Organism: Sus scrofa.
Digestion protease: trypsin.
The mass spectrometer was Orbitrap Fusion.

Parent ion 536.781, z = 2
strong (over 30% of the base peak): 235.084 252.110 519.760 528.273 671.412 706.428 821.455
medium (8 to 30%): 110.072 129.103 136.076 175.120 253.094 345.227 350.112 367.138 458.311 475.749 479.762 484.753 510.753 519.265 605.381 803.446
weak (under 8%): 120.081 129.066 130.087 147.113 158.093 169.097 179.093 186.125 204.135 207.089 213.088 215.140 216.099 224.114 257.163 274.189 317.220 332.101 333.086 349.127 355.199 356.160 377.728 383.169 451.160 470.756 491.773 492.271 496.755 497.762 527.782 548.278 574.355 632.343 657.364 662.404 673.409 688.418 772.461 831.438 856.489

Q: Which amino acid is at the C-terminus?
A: Arginine (R)

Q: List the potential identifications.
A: NHDTFLAVR (confident)

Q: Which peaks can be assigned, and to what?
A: 110.07 H immonium | 120.08 F immonium | 158.09 y1-17 | 175.12 y1 | 224.11 a2 | 235.08 b2-17 | 252.11 b2 | 253.09 internal-HD | 257.16 y2-17 | 274.19 y2 | 345.23 y3 | 349.13 b3-18 | 350.11 b3-17 | 356.16 b6-17^2 | 367.14 b3 | 451.16 b4-17 | 458.31 y4 | 470.76 y8-18^2 | 479.76 y8^2 | 527.78 prec-18^2 | 528.27 prec-17^2 | 605.38 y5 | 688.42 y6-18 | 706.43 y6 | 803.45 y7-18 | 821.46 y7
Another precursor seems to contribute: AGGNTPSGLLGK/2 at m/z 536.29, with 129.07 b2 | 147.11 y1 | 204.14 y2 | 317.22 y3 | 574.36 y6 | 671.41 y7 | 772.46 y8